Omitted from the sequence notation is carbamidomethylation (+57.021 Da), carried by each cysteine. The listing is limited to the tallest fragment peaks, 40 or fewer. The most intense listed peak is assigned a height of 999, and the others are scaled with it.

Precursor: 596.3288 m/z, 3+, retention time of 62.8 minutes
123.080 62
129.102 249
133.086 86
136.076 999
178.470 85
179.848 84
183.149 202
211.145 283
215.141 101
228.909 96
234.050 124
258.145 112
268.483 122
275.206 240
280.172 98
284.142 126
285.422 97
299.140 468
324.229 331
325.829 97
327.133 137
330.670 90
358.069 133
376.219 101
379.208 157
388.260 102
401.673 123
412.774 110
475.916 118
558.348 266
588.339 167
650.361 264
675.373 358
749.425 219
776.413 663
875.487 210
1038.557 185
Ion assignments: 129.10 is y1-H2O | 136.08 is immonium Y | 183.15 is int PL-CO | 211.15 is int PL | 258.15 is y2-NH3 | 299.14 is a2 | 324.23 is int PLL | 327.13 is b2 | 388.26 is y3 | 588.34 is y5 | 650.36 is b5 | 675.37 is y6 | 749.43 is b6 | 776.41 is y7 | 875.49 is y8 | 1038.56 is y9
Peptide call: YYPLLVYVTSAELQK (secure)
PTMs: none | Molecular formula: C86H131N17O24 | Precursor mass error: +5.2 ppm | Matched intensity: 66% | Bond coverage: 8 of 14 | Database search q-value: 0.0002 | From protein: Right handed beta helix domain-containing protein (ANACAC_02641, B0MGD0) | Protein's organism: Anaerostipes caccae | Order not shown by the fragments: P3-L5, A11-E12, L13-K15

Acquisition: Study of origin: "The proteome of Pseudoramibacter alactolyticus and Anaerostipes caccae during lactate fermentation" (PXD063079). Species listed for the study: Anaerostipes caccae and Pseudoramibacter alactolyticus. Proteomics of the chain-elongating bacteria Pseudoramibacter alactolyticus and Anaerostipes caccae grown on lactate with added acetate. For P. alactolyticus, the effect of leaving out acetate on the soluble proteome was also tested by comparing cultures grown on lactate with and without acetate. The sample: material: cells; time: mid-exponential phase. Protein cleavage by trypsin. Recorded with HCD fragmentation (instrument: Q Exactive).